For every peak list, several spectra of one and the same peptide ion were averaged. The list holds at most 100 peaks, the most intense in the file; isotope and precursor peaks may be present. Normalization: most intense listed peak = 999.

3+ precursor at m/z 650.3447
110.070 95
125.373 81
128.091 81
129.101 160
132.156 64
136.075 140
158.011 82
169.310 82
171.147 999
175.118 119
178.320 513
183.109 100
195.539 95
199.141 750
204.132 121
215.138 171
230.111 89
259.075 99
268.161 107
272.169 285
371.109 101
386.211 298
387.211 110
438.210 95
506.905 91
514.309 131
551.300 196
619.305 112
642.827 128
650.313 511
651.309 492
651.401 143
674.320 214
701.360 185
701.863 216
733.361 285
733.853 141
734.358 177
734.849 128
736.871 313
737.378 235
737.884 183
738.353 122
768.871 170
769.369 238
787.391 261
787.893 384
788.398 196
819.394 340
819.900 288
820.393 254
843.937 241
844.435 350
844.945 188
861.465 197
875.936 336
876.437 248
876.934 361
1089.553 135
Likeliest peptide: VVITATQM[Oxidation]LDSM[Oxidation]IKNPR
Certainty: high
Also possible: none
Mods: oxidation on M8 and oxidation on M12; Molecular formula: C82H145N23O27S2; Theoretical neutral mass: 1948.0122 Da; Protein: Pyruvate kinase I (pykF, P0AD61); Location: 273-289; Species: Escherichia coli
Annotation: a2 at 171.15; y1 at 175.12; b2 at 199.14; internal IT at 215.14; internal TQ at 230.11; y2 at 272.17; y3 at 386.21; y3 isotope at 387.21; y4 at 514.31; y11-NH3++ at 674.32; y12-CH4SO++ at 701.36; y12-CH4SO++ isotope at 701.86; y12++ at 733.36; y12++ isotope at 733.85; y12++ 2nd isotope at 734.36; y12++ 3rd isotope at 734.85; y13-CH4SO++ at 736.87; y13-CH4SO++ isotope at 737.38; y13-CH4SO++ 2nd isotope at 737.88; y13++ at 768.87; y13++ isotope at 769.37; y14-CH4SO++ at 787.39; y14-CH4SO++ isotope at 787.89; y14-CH4SO++ 2nd isotope at 788.40; y14++ at 819.39; y14++ isotope at 819.90; y14++ 2nd isotope at 820.39; y15-CH4SO++ at 843.94; y7-NH3 at 844.44; y7 at 861.47; y15++ at 875.94; y15++ isotope at 876.44; y15++ 2nd isotope at 876.93; y9 at 1089.55

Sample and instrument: Biological source: Escherichia coli. Ion dissociation was performed by HCD.